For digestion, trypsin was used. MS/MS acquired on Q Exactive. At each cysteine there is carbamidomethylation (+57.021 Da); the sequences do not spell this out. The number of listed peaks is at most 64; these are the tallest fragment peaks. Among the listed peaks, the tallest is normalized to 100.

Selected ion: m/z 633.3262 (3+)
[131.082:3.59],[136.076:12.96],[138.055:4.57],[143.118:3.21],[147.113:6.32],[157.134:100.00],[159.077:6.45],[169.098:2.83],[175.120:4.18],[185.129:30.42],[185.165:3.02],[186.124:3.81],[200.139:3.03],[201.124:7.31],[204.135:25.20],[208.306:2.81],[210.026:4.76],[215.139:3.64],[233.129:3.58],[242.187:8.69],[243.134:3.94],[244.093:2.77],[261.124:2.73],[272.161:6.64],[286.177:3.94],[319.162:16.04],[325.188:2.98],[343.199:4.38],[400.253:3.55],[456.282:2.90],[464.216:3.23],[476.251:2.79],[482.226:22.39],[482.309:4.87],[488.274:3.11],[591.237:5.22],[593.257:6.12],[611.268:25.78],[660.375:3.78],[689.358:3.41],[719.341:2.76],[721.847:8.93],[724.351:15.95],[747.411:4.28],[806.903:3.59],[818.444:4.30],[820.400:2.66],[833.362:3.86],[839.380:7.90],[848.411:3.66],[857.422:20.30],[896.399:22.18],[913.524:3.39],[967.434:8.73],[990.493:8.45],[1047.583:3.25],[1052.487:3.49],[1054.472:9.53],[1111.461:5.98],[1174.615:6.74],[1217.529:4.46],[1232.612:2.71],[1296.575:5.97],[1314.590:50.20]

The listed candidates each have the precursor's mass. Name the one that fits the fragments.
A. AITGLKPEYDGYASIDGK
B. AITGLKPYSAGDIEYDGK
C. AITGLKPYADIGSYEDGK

Candidate B, AITGLKPYSAGDIEYDGK. b and y ions with a match: 12 for A, 20 for B and 14 for C.

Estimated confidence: high, 99%
What each peak is: y1 at 147.11, y2 at 204.14, y3 at 319.16, y4 at 482.23, y5 at 611.27, y6 at 724.35, y7 at 839.38, y8 at 896.40, y9 at 967.43, y10 at 1054.47, y11 at 1217.53, y12 at 1314.59, y13^2 at 721.85, y15^2 at 806.90, y16^2 at 857.42, b2 at 185.13, b3 at 286.18, b4 at 343.20, b5 at 456.28, b12 at 1174.62, y2-18 at 186.12, y4-18 at 464.22, y5-18 at 593.26, y12-18 at 1296.58, y16-18^2 at 848.41, b4-18 at 325.19, b9-18 at 913.52, a2 at 157.13, internal-TG-28 at 131.08, internal-TG at 159.08, internal-IT at 215.14, internal-PY-28 at 233.13, internal-LK at 242.19, internal-IE at 243.13, internal-AGD at 244.09, internal-PY at 261.12, internal-ITG at 272.16, internal-TGLK at 400.25, internal-KPYS at 476.25, Imm-Y at 136.08